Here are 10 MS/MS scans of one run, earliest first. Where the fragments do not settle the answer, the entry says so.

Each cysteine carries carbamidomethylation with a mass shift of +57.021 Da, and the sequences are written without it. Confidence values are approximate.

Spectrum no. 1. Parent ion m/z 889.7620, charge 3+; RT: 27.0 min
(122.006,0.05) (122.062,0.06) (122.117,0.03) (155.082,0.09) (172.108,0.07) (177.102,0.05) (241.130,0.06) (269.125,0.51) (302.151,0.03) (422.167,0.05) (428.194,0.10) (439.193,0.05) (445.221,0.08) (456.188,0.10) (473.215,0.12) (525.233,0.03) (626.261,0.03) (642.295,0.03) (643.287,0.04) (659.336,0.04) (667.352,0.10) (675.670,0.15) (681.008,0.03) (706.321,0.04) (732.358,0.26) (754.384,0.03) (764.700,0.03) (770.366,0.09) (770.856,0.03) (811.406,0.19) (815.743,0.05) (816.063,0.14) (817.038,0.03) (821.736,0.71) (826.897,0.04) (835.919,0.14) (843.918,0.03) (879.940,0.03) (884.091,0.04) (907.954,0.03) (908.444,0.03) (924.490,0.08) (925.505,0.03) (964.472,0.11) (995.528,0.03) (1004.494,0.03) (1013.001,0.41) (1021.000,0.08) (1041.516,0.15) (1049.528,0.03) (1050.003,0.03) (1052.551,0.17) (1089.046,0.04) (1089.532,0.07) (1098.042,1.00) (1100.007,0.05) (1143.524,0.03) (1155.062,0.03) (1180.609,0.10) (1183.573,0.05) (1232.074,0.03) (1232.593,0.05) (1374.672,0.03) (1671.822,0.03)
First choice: GFPGNP(+15.99)GPP(+15.99)GSPGAAGHQGAIGSP(+15.99)GPAGPR
Est. probability: 65%
Assignments:
y7: 667.352
y8: 754.384
y9: 811.406
y10: 924.490
y11: 995.528
y12: 1052.551
y13: 1180.609
y14++: 659.336
y15: 1374.672
y19++: 835.919
y21++: 907.954
y22++: 964.472
y23++: 1013.001
y24++: 1041.516
y25++: 1098.042
y26++: 1155.062
y27++: 1183.573
y28+++: 821.736
b3: 302.151
b5: 473.215
b7: 643.287
y23-NH3++: 1004.494
y25-H2O++: 1089.046
y25-NH3++: 1089.532
b5-NH3: 456.188
b7-NH3: 626.261
a2: 177.102
a5: 445.221
precursor-NH3+++: 884.091
PG internal: 155.082
PGN internal: 269.125
PGNP(+15.99)G internal: 439.193
P(+15.99)GPP(+15.99)GS internal: 525.233

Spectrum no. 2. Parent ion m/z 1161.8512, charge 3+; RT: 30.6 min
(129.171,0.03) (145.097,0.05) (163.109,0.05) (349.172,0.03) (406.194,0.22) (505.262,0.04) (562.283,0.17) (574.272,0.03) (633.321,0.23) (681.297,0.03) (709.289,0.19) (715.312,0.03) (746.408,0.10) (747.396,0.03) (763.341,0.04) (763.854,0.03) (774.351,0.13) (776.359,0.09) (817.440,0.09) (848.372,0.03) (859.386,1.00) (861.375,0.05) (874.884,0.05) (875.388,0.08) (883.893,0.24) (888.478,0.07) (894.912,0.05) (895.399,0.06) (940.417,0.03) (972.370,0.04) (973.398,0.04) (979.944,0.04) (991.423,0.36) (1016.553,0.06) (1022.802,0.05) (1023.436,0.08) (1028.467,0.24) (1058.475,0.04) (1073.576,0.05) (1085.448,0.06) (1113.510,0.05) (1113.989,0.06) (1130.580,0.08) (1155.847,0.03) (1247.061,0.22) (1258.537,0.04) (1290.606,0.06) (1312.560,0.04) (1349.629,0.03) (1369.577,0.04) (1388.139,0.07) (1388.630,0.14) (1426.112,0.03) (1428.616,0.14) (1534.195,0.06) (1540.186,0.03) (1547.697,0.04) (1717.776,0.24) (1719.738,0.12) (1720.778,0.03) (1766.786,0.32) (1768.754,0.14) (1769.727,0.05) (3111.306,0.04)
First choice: none found

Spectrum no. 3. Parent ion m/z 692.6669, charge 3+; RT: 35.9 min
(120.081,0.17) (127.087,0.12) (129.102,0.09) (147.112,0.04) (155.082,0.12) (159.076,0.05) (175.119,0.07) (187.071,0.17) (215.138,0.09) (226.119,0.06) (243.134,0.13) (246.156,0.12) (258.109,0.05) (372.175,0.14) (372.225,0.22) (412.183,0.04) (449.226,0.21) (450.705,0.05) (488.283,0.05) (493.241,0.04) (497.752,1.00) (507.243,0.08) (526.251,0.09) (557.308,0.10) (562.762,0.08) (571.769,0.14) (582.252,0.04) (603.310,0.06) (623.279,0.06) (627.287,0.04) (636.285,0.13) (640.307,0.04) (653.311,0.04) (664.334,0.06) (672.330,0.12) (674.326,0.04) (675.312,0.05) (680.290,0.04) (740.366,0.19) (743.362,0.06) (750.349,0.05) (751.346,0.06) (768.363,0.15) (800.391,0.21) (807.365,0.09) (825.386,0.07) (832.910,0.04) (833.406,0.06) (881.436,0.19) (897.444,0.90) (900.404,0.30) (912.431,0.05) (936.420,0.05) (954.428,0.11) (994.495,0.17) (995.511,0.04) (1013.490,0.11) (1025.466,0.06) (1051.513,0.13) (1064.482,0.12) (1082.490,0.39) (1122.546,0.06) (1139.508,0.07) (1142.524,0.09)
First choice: GEAGPP(+15.99)GPAGFAGPPGADGQPGAK
Est. probability: 70%
Assignments:
y1: 147.112
y4: 372.225
y6: 557.308
y7: 672.330
y8: 743.362
y9: 800.391
y10: 897.444
y10++: 449.226
y11: 994.495
y11++: 497.752
y12: 1051.513
y13: 1122.546
y19++: 832.910
y20++: 881.436
b2: 187.071
b3: 258.109
b5: 412.183
b7: 582.252
b9: 750.349
b10: 807.365
b11: 954.428
b12: 1025.466
b13: 1082.490
y1-H2O: 129.102
b11-H2O: 936.420
b13-H2O: 1064.482
a2: 159.076
GP-CO internal: 127.087
GP internal: 155.082
QP internal: 226.119
PP(+15.99)GPAG internal: 493.241
immonium F: 120.081
y19++ isotope: 833.406

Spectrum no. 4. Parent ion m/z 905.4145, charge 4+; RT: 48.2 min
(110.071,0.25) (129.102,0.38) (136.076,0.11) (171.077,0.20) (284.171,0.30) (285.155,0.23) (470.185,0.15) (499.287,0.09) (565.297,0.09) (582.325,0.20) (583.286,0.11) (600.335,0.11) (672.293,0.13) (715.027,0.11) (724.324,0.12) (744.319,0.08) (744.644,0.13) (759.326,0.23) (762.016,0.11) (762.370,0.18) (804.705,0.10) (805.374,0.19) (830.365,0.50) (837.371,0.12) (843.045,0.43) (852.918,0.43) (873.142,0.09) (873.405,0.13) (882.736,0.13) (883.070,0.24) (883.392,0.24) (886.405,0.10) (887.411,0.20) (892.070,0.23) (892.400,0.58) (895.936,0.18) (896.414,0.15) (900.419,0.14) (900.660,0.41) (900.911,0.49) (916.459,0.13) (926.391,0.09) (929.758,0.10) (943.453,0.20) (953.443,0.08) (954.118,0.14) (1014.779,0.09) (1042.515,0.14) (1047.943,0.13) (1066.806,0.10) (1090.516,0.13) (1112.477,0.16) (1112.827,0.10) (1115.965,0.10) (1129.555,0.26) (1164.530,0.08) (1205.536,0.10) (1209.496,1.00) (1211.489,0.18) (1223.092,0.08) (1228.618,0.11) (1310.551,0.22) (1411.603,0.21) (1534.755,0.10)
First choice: KYQGVTQGFYTIHSCFGGHNEDFIASGSEDHK picked at isotope +2
Est. probability: 85%
Modified residues: only the fixed ones
Molecular formula: C159H226N44O52S
Explained intensity: 43%
Bonds covered: 8 of 31
From protein: WD repeat-containing protein 26 (Wdr26, Q8C6G8)
Assignments:
y2: 284.171
y6: 672.293
y7: 759.326
y8: 830.365
y9: 943.453
y10: 1090.516
y11: 1205.536
y20++: 1115.965
y20+++: 744.319
b21+++: 804.705
b22+++: 843.045
b23+++: 892.070
b24+++: 929.758
b25+++: 953.443
y1-H2O: 129.102
precursor-H2O++++: 900.419
precursor-NH3++++: 900.660
QGV internal: 285.155
immonium H: 110.071
immonium Y: 136.076
b23+++ isotope: 892.400
precursor-NH3++++ isotope: 900.911

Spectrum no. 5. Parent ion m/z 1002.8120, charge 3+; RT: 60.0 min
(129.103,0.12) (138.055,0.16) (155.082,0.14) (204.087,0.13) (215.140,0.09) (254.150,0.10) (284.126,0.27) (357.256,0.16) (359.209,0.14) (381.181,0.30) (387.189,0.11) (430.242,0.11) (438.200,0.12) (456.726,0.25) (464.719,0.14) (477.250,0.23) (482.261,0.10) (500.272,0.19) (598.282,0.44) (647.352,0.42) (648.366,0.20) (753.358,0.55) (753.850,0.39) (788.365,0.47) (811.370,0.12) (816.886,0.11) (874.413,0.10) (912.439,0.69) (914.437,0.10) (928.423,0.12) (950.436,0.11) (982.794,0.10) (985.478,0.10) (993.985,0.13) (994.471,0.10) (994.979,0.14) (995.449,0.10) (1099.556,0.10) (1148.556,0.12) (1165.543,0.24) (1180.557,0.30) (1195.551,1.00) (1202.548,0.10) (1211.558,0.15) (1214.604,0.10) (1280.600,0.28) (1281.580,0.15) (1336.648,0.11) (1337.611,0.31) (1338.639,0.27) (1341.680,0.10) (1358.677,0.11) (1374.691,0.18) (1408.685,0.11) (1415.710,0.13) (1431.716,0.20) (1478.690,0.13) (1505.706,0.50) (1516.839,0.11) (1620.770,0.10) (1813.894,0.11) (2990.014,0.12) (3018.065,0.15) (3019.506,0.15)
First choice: GLPGPPGAP(+15.99)GPQGFQGPPGEPGEPGGSGPMGPR
Est. probability: 35%
Assignments:
y10: 912.439
y10++: 456.726
y13: 1195.551
y13++: 598.282
y16: 1478.690
y17++: 788.365
y18++: 816.886
y25++: 1180.557
b8: 647.352
b13: 1099.556
b15: 1374.691
b16: 1431.716
PGE internal: 284.126
PPGE internal: 381.181
PGEPG internal: 438.200
PGPPGA internal: 477.250

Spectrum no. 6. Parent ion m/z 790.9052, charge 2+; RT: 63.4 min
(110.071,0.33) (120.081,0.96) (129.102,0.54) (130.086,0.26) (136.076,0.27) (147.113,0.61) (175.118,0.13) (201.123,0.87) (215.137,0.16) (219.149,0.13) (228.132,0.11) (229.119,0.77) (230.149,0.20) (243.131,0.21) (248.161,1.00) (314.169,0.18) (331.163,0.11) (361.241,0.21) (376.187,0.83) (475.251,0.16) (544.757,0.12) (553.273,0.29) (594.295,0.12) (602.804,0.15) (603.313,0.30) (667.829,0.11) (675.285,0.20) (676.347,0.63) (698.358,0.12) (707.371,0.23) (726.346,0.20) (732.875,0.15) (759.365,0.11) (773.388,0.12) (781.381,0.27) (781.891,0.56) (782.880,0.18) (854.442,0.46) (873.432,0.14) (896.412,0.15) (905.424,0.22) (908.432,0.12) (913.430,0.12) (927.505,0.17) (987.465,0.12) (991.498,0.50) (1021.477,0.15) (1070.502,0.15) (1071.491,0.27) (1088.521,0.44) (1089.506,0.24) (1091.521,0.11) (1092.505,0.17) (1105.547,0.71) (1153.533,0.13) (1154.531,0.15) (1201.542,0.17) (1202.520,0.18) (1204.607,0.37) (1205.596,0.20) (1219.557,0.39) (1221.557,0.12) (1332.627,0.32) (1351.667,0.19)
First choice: DIFVNHFNTMITK picked at isotope +1
Est. probability: 99%
Modified residues: none
Molecular formula: C72H110N18O20S
Explained intensity: 78%
Bonds covered: 12 of 12
From protein: Sterile alpha motif domain-containing protein 9-like (Samd9l, Q69Z37)
Assignments:
y1: 147.113
y2: 248.161
y3: 361.241
y6: 707.371
y7: 854.442
y8: 991.498
y9: 1105.547
y9++: 553.273
y10: 1204.607
y10++: 602.804
y11: 1351.667
y11++: 676.347
y12++: 732.875
b2: 229.119
b3: 376.187
b4: 475.251
b6: 726.346
b7: 873.432
b8: 987.465
b9: 1088.521
b9++: 544.757
b10: 1219.557
b11: 1332.627
y1-H2O: 129.102
y1-NH3: 130.086
y2-H2O: 230.149
y10-NH3++: 594.295
y11-NH3++: 667.829
b9-H2O: 1070.502
b9-NH3: 1071.491
b10-H2O: 1201.542
b10-NH3: 1202.520
a2: 201.123
a6: 698.358
precursor-H2O++: 781.381
precursor-NH3++: 781.891
IT internal: 215.137
immonium H: 110.071
immonium F: 120.081

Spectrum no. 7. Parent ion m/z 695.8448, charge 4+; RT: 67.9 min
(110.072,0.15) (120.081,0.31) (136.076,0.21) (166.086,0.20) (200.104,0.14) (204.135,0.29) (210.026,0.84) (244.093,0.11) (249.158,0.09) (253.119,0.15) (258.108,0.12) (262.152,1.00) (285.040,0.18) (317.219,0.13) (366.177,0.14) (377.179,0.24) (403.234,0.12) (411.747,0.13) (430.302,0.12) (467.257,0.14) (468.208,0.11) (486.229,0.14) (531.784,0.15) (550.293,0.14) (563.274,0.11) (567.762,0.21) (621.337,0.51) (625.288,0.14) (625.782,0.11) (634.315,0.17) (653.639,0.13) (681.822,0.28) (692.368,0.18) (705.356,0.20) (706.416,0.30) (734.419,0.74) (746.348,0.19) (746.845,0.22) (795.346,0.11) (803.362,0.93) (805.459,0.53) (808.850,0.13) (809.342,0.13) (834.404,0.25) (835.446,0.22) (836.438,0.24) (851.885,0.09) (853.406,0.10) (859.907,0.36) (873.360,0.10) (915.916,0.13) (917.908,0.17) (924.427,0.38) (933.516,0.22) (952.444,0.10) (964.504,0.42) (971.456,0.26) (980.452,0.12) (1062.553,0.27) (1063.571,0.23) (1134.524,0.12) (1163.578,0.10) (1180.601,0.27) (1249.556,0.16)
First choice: VEHIAALAQELNELDYHEAASVN(+0.98)SR
Est. probability: 99%
Modified residues: deamidation on N23
Molecular formula: C119H186N34O43
Explained intensity: 61%
Bonds covered: 19 of 24
From protein: Alpha-actinin-3 (Actn3, O88990)
Assignments:
y2: 262.152
y3: 377.179
y5: 563.274
y6: 634.315
y7: 705.356
y8: 834.404
y9: 971.456
y9++: 486.229
y10: 1134.524
y10++: 567.762
y11: 1249.556
y11++: 625.288
y12++: 681.822
y13++: 746.348
y14++: 803.362
y15++: 859.907
y16++: 924.427
b3: 366.177
b5: 550.293
b6: 621.337
b7: 734.419
b8: 805.459
b8++: 403.234
b9: 933.516
b9++: 467.257
b10: 1062.553
b10++: 531.784
y16-NH3++: 915.916
AQ internal: 200.104
NE internal: 244.093
QE internal: 258.108
immonium H: 110.072
immonium Y: 136.076
y13++ isotope: 746.845

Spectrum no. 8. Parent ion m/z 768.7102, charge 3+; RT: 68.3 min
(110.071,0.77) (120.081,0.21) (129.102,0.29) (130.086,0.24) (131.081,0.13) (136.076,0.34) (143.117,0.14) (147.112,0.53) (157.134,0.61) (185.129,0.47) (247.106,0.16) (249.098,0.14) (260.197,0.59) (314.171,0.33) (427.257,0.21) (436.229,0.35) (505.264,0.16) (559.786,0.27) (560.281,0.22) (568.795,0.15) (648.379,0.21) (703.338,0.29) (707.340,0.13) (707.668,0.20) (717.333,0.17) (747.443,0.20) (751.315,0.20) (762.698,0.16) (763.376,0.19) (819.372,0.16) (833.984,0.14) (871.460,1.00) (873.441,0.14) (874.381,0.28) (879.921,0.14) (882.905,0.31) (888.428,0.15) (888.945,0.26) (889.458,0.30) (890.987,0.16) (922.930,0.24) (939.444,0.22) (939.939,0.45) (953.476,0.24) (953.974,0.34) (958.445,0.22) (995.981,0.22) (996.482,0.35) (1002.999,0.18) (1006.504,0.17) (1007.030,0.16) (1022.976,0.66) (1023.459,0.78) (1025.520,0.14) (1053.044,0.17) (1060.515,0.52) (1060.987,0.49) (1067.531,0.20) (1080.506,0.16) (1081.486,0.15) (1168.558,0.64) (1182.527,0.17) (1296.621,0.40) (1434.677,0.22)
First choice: AIELLQEFSDQHPENAAEIK with a sodium ion in place of a proton (+21.982 Da); the site is not settled
Est. probability: 90%
From protein: Signal recognition particle subunit SRP72 (Srp72, F8VQC1)
Assignments:
y1: 147.112
y2: 260.197
y8: 871.460
y8++: 436.229
y10++: 568.795
y15++: 882.905
y16++: 939.444
y17++: 995.981
y18++: 1060.515
y18+++: 707.340
b2: 185.129
b3: 314.171
b4: 427.257
b10: 1168.558
b11: 1296.621
b12++: 717.333
b16++: 922.930
b17++: 958.445
b18++: 1022.976
y1-H2O: 129.102
y1-NH3: 130.086
y10-H2O++: 559.786
y10-NH3++: 560.281
y15-NH3++: 874.381
a2: 157.134
precursor-H2O+++: 762.698
immonium H: 110.071
immonium F: 120.081
y16++ isotope: 939.939
y17++ isotope: 996.482

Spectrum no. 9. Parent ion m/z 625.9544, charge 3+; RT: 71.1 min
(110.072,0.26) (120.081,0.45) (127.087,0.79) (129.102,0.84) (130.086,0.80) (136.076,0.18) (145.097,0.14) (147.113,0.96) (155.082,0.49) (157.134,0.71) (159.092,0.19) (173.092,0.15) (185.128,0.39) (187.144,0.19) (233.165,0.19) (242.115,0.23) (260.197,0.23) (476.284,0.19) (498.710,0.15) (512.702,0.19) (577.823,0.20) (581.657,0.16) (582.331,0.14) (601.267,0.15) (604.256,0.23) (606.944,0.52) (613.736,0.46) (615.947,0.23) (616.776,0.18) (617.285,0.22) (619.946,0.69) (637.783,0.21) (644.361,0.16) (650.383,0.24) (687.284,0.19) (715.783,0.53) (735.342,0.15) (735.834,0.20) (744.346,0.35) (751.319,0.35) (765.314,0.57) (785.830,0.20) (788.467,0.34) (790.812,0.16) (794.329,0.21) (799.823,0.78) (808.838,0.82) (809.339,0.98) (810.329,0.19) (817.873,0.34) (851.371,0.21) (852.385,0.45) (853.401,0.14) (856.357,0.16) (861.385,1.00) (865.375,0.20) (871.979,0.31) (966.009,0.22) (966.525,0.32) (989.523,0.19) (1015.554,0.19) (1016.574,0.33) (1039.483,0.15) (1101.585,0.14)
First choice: GPSFNVASPESDFGVSLK, carrying a calcium ion in place of two protons (+37.947 Da) at an undetermined site
Est. probability: 40%
Assignments:
y1: 147.113
y2: 260.197
y6: 650.383
y12++: 637.783
y14++: 744.346
y15++: 817.873
y16++: 861.385
y17+++: 606.944
b2: 155.082
b3: 242.115
y1-H2O: 129.102
y1-NH3: 130.086
y14-H2O++: 735.342
y14-NH3++: 735.834
y16-H2O++: 852.385
a2: 127.087
precursor-H2O+++: 619.946
immonium F: 120.081

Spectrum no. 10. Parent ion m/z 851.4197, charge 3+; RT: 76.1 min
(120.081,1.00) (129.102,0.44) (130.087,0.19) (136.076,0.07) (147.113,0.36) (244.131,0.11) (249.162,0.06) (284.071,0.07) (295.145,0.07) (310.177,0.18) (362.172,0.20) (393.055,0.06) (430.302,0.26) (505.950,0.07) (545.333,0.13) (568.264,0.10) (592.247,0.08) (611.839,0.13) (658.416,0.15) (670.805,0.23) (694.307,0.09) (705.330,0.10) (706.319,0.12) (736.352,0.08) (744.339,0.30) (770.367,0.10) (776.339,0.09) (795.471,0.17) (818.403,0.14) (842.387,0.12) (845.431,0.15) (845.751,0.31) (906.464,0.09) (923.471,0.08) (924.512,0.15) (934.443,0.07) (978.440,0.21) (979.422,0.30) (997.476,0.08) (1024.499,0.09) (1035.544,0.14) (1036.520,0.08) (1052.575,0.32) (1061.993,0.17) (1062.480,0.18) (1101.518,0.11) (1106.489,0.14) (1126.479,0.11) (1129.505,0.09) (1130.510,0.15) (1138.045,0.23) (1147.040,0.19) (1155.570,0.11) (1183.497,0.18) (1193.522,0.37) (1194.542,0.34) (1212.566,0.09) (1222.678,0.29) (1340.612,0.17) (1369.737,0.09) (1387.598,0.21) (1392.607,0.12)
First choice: KN(+0.98)NFSDTGNFGFGIQEHIDLGIK
Est. probability: 65%
Competing matches: KNN(+0.98)FSDTGNFGFGIQEHIDLGIK, probability 20%; KNNFSDTGN(+0.98)FGFGIQEHIDLGIK, probability 10%
From protein: Large ribosomal subunit protein uL5 (Rpl11, Q9CXW4)
Assignments under the best match:
y1: 147.113
y4: 430.302
y5: 545.333
y6: 658.416
y7: 795.471
y8: 924.512
y9: 1052.575
y11: 1222.678
y11++: 611.839
y12: 1369.737
y17++: 923.471
y19++: 1024.499
y22++: 1212.566
b2: 244.131
b9: 979.422
b10: 1126.479
b11: 1183.497
b11++: 592.247
b13: 1387.598
b13++: 694.307
b19++: 1061.993
b21++: 1147.040
y1-H2O: 129.102
y1-NH3: 130.087
y9-NH3: 1035.544
b21-H2O++: 1138.045
precursor-H2O+++: 845.431
precursor-NH3+++: 845.751
immonium F: 120.081

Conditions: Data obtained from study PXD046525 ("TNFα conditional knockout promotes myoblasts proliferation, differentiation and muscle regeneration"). Sample source (organism): Mus musculus. Sample conditions: material: primary myoblasts; genotype: floxed control (Tnf flox); time: 2 days differentiation; extract: nuclear protein fraction. Cleaved with trypsin. MS instrument: Orbitrap Exploris 480 | fragmentation: HCD.